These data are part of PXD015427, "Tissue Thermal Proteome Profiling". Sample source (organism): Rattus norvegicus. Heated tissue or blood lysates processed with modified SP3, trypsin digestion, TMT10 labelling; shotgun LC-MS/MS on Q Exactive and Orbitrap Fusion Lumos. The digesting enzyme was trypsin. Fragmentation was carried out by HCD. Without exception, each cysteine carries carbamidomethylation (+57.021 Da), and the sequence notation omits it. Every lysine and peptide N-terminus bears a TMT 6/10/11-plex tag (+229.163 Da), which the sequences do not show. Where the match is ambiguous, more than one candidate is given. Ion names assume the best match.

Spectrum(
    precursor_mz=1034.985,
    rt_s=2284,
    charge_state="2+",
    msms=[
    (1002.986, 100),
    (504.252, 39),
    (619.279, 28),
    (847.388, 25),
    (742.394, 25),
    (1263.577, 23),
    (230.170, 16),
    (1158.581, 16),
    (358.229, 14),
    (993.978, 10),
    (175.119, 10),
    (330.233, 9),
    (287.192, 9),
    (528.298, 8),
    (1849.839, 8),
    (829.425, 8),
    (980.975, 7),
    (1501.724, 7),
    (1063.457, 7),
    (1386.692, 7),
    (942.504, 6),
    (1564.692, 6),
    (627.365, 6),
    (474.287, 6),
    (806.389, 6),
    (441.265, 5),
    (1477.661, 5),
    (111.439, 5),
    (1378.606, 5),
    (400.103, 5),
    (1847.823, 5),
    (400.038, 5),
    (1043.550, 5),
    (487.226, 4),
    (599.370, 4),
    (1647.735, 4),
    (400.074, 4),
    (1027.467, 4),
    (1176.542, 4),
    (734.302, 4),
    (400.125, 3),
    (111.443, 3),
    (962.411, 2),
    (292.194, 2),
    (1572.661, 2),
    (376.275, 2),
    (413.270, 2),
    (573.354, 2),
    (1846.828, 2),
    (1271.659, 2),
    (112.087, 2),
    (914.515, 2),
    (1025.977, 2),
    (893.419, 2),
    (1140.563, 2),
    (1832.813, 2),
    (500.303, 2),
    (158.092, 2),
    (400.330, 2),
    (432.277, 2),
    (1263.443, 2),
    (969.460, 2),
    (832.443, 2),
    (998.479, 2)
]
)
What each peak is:
- 112.087: imm(R-NH3)
- 158.092: y1-NH3
- 175.119: y1
- 230.170: whole tag
- 287.192: b1
- 330.233: a2
- 358.229: b2
- 441.265: b3-CH4SO
- 487.226: y4-NH3
- 504.252: y4
- 528.298: b4-CH4SO
- 619.279: y5
- 627.365: b5-CH4SO
- 734.302: y6
- 742.394: b6-CH4SO
- 806.389: b6
- 829.425: b7-CH4SO
- 847.388: y7
- 893.419: b7
- 942.504: b8-CH4SO
- 962.411: y8
- 1002.986: prec-CH4SO++
- 1025.977: prec-H2O++
- 1043.550: b9-CH4SO
- 1063.457: y9
- 1158.581: b10-CH4SO
- 1176.542: y10
- 1263.577: y11
- 1271.659: b11-CH4SO
- 1378.606: y12
- 1386.692: b12-CH4SO
- 1477.661: y13
- 1501.724: b13-CH4SO
- 1564.692: y14
- 1647.735: y15-CH4SO
Top hit: GAM(ox)SVDSITDLDDNQSR [99%]
Mods: oxidation on M3; Calculated monoisotopic mass: 2067.9582 Da; Share of listed intensity explained: 81%; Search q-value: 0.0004; Measured neutral mass: 2067.955 Da